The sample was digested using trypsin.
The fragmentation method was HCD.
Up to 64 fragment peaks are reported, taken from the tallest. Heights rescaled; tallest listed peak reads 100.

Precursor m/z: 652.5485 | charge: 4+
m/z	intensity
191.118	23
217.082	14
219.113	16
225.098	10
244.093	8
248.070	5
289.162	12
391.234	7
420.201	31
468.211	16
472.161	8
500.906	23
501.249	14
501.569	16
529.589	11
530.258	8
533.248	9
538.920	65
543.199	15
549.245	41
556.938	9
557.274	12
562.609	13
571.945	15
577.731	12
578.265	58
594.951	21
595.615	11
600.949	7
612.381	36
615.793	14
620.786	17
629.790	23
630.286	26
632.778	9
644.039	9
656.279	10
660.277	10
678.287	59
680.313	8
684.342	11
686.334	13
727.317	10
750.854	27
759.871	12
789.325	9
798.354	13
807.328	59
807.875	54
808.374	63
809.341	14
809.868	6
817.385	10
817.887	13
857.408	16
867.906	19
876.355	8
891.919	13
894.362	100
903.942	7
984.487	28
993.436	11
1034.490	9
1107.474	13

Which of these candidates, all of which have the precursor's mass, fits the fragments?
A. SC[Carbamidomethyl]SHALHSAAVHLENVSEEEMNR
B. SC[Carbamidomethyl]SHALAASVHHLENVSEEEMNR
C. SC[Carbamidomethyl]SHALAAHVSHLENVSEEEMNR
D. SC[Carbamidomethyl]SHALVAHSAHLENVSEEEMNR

Chosen: C (SC[Carbamidomethyl]SHALAAHVSHLENVSEEEMNR).

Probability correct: 0.99
Annotation: y(7)+ (894.362), b(15)+++ (538.920), b(15)++ M+1 (808.374), y(5)+ (678.287), y(6)+ (807.328), b(15)++ (807.875), y(4)+ (549.245), y(3)+ (420.201), b(14)++ (750.854), b(14)+++ (500.906), b(12)++ (629.790), b(12)-H2O++ (620.786), b(9)++ (468.211), b(16)++ (857.408), b(5)+ (543.199), b(16)+++ (571.945), int. SE (217.082), b(13)++ (686.334), b(8)+ (798.354), b(17)-H2O++ (891.919), y(9)+ (1107.474), y(2)+ (289.162), y(8)+ (993.436), b(6)+ (656.279), y(5)-H2O+ (660.277), b(7)+ (727.317), int. SH (225.098), b(10)+ (1034.490), y(6)-H2O+ (789.325), y(7)-H2O+ (876.355), b(4)+ (472.161), int. EN (244.093), b(17)+++ (600.949), b(2)+ (248.070)